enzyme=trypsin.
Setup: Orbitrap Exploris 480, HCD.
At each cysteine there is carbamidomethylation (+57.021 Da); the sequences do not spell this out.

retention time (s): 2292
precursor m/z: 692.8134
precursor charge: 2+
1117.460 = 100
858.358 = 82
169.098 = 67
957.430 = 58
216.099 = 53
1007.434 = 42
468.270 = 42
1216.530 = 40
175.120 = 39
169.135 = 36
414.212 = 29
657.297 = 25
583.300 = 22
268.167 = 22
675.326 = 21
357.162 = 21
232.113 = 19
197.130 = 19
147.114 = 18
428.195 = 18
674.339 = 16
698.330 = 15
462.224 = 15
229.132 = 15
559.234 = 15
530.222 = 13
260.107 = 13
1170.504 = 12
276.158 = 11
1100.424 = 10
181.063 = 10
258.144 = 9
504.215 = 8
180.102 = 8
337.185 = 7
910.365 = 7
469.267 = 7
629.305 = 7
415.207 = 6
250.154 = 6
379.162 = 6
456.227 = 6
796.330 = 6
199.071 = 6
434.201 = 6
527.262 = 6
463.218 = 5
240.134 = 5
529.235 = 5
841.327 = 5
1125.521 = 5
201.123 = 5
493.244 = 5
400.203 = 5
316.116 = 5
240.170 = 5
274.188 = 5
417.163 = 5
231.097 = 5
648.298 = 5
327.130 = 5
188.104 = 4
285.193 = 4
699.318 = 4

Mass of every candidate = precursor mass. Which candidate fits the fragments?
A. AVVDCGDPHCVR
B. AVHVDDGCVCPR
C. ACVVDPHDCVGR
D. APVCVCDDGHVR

Candidate D.

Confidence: 99%
Peaks accounted for: 1117.46 y9, 858.36 y7, 169.10 b2, 957.43 y8, 468.27 y4, 1216.53 y10, 175.12 y1, 169.14 int(PV-CO), 657.30 y11++, 583.30 y5, 268.17 b3, 357.16 int(PVC), 232.11 int(VC-CO), 197.13 int(PV), 428.20 b4, 698.33 y6, 559.23 y9++, 260.11 int(VC), 1100.42 y9-NH3, 250.15 b3-H2O, 527.26 b5, 841.33 y7-NH3, 400.20 a4, 240.17 a3, 274.19 y2